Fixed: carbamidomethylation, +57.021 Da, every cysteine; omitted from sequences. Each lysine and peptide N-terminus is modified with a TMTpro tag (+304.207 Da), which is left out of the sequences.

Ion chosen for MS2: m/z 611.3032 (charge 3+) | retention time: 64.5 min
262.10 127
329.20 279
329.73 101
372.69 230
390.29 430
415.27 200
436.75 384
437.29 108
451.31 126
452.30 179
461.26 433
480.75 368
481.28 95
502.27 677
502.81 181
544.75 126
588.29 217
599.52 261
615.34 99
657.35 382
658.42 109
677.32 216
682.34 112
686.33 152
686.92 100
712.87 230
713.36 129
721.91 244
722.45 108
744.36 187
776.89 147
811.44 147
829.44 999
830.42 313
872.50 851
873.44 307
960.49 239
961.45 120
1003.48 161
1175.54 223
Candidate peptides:
- FYEQMN(+0.98)GPVAGASR (highly likely)
Mods: deamidation on N6; Theoretical neutral mass: 1830.8895 Da; Intensity explained: 84%; Bond coverage: 9 of 13; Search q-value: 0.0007; Protein match: Elongation factor 1-delta (EEF1D, P29692); Precursor neutral mass: 1830.888 Da
Identified fragments: 262.10 [y(2)]; 390.29 [y(4)]; 461.26 [y(5)]; 657.35 [y(7)]; 329.20 [y(7)^2]; 415.27 [y(9)^2]; 960.49 [y(10)]; 480.75 [y(10)^2]; 544.75 [y(11)^2]; 452.30 [b(1)]; 615.34 [b(2)]; 744.36 [b(3)]; 372.69 [b(3)^2]; 872.50 [b(4)]; 436.75 [b(4)^2]; 1003.48 [b(5)]; 502.27 [b(5)^2]; 1175.54 [b(7)]; 588.29 [b(7)^2]; 686.33 [b(9)^2]; 721.91 [b(10)^2]; 811.44 [y(9)-H2O]; 677.32 [b(9)-H2O^2]; 712.87 [b(10)-H2O^2]; 776.89 [b(12)-H2O^2]; 829.44 [y(9) or b(13)^2]; 658.42 [y(7)+i]; 873.44 [b(4)+i]; 961.45 [y(10)+i]

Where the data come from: Material from Homo sapiens was analysed. The sample: material: cultured cells; mixed conditions: mesothelioma patient-derived cell lines 7T, 8T, 13T and healthy primary control cells. The proteins were cleaved with trypsin. Instrument and fragmentation method: Orbitrap Fusion Lumos, CID. Low-resolution MS/MS; allow 0.5 m/z on fragment masses.